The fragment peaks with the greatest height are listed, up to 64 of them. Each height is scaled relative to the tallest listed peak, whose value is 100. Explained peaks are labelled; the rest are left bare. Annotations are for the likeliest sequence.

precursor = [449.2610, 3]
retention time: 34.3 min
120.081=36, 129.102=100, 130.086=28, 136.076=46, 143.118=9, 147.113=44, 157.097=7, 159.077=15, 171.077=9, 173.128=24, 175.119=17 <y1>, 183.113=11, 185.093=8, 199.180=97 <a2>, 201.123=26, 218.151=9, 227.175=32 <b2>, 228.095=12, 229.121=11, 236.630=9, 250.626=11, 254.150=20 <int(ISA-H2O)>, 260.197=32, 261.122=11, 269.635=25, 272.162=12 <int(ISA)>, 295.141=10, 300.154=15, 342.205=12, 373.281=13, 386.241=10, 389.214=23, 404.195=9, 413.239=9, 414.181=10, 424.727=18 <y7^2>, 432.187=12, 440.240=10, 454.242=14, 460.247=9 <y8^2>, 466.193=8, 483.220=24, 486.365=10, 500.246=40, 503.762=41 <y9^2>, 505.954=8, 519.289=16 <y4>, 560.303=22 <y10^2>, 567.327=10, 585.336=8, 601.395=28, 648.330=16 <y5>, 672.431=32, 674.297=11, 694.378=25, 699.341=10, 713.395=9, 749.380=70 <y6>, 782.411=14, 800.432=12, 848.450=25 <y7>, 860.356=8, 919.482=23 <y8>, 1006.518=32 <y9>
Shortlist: {"LIISAVTESKER": "very strong, 99%"}
Elemental formula: C58H104N16O20
Calculated mass: 1344.7613 Da
Intensity explained: 34%
Backbone bonds with an ion: 8 of 11
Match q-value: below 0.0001

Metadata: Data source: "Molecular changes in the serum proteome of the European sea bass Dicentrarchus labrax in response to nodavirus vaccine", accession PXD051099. The sample under study is from Dicentrarchus labrax. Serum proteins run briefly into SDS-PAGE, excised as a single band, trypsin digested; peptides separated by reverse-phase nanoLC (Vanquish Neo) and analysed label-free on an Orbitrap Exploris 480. The sample: material: blood serum. The proteins underwent trypsin digestion. Instrument used: Orbitrap Exploris 480.